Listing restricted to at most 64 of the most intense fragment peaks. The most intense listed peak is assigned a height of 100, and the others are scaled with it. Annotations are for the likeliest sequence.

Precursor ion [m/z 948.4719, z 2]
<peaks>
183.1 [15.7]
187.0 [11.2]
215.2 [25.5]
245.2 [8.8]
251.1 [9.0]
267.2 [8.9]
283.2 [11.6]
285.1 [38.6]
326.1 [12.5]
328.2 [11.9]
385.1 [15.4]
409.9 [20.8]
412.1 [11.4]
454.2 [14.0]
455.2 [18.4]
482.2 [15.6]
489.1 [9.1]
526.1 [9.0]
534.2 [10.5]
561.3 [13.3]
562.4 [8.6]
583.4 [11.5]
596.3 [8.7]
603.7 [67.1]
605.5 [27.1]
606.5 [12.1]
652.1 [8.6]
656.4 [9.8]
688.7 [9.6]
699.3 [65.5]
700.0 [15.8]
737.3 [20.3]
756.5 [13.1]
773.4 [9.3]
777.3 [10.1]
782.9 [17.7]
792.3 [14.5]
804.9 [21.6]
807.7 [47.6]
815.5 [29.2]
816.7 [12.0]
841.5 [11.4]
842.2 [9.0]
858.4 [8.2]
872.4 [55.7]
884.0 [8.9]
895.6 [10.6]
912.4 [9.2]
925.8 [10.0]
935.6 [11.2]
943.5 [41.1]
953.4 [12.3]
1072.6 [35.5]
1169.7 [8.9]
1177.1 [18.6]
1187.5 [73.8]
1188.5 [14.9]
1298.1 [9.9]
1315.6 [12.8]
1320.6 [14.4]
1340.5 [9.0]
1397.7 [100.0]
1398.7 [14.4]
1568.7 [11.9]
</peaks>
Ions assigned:
y4	534.2
y7	815.5
y8	872.4
y9	943.5
y10	1072.6
y11	1187.5
y13	1397.7
y13++	699.3
y14++	756.5
y15	1568.7
y16++	841.5
b2	215.2
b3	328.2
b4	385.1
b6	596.3
b9	953.4
b5-NH3	482.2
a2	187.0
y7 iso1	816.7
y11 iso1	1188.5
y13 iso1	1398.7
Sequences that fit: {"DVLGNPIDEAGPIATEER": "99%"}
Molecular formula: C80H130N22O31; Theoretical neutral mass: 1894.9272 Da; Error: +1.1 ppm; Intensity explained: 47%; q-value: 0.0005; Neutral mass: 1894.929 Da; Termini: one end was not made by the enzyme; Order not fixed by the main ion series: D1-V2, P12-A14, T15-R18

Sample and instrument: Proteolysis was carried out with trypsin. Data were collected with HCD fragmentation on Orbitrap Fusion. The fragment scans are low resolution (about ±0.5 m/z).